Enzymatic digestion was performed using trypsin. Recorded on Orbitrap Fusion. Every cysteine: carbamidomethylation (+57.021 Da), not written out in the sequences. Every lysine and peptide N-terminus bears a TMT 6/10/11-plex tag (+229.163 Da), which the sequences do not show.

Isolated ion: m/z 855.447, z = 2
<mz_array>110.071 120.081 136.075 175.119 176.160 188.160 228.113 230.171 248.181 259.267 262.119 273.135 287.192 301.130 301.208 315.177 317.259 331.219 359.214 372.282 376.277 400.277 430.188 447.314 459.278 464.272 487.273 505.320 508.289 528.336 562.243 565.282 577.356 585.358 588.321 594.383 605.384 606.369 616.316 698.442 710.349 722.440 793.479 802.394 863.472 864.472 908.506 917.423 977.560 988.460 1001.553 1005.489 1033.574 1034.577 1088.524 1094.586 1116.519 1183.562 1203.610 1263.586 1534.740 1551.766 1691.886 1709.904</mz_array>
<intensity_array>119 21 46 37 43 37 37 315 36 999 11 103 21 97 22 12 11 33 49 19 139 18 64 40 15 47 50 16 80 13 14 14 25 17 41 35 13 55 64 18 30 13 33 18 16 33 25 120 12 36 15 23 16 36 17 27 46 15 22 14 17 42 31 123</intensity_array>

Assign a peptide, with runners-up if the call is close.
{"EQEWN(+0.98)AQFAK": "very high, 99%"}

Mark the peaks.
376.277 is y1 +K | 447.314 is y2 +A | 594.383 is y3 +F | 722.440 is y4 +Q | 793.479 is y5 +A | 908.506 is y6 +N(+0.98) | 1094.586 is y7 +W | 359.214 is b1 +E | 487.273 is b2 +Q | 616.316 is b3 +E | 802.394 is b4 +W | 917.423 is b5 +N(+0.98) | 988.460 is b6 +A | 1116.519 is b7 +Q | 1263.586 is b8 +F | 577.356 is y3-17 | 331.219 is a1 | 459.278 is a2 | 588.321 is a3 | 1088.524 is a7 | 1709.904 is precursor | 120.081 is immonium F | 230.171 is intact tag